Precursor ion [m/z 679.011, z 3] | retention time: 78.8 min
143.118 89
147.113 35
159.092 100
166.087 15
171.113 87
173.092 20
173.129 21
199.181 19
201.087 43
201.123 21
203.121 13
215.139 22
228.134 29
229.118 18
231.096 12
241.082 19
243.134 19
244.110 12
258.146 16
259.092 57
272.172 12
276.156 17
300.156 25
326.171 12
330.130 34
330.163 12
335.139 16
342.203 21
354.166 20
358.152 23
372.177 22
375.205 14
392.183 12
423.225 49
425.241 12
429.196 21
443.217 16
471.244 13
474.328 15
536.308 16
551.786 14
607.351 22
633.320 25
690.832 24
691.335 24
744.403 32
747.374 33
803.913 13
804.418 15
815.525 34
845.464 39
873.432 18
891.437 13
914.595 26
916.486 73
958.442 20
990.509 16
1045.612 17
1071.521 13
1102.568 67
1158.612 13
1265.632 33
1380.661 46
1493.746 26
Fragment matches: y1 = 147.113 | y2 = 276.156 | y3 = 423.225 | y4 = 536.308 | y5 = 607.351 | y6 = 744.403 | y8 = 916.486 | y9 = 1102.568 | y9++ = 551.786 | y10 = 1265.632 | y10++ = 633.320 | y11 = 1380.661 | y11++ = 690.832 | y12 = 1493.746 | y12++ = 747.374 | y13++ = 803.913 | b2 = 171.113 | b3 = 300.156 | b4 = 429.196 | y2-H2O = 258.146 | a2 = 143.118 | internal AT = 173.092 | internal AE = 201.087 | internal LD-CO = 201.123 | internal EI-CO = 215.139 | internal LD = 229.118 | internal EE-CO = 231.096 | internal EE-H2O = 241.082 | internal EI = 243.134 | internal EE = 259.092 | internal AEE = 330.130 | internal ILD = 342.203 | internal EEI-H2O = 354.166 | internal EEI = 372.177 | internal LDY = 392.183 | internal AEEI = 443.217 | internal EILD = 471.244 | Imm-W = 159.092 | y11++ isotope = 691.335 | y13++ isotope = 804.418
Top candidate: VAEEILDYWATHAIFEK
Estimated confidence: 0.99
Elemental formula: C96H139N21O28; Monoisotopic mass: 2034.0098 Da; Backbone bonds with an ion: 14 of 16; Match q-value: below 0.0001; Observed mass: 2034.011 Da

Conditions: The sample originates from Maribacter sp. MAR_2009_72. Peptides were generated by digestion with trypsin. Run on Q Exactive HF, fragmented with HCD.